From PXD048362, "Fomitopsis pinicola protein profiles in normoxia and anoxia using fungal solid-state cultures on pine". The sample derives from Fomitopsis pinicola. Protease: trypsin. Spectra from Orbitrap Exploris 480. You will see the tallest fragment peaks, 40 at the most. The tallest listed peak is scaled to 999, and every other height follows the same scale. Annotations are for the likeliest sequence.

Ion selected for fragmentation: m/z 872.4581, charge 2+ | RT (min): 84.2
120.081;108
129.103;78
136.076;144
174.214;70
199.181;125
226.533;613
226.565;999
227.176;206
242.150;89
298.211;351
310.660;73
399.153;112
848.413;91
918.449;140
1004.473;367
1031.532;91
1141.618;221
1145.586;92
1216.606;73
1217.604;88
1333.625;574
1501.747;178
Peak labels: 1004.473 = y9 | 1333.625 = y12 +PTM | 227.176 = b2 +IL | 298.211 = b3 +A | 199.181 = a2 | 120.081 = F immonium
Best candidate: ILALPTMPNGVEFEGR, very likely
PTMs: none
Elemental formula: C78H126N20O23S
Bonds covered: 4 of 15
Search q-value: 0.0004
Precursor neutral mass: 1742.902 Da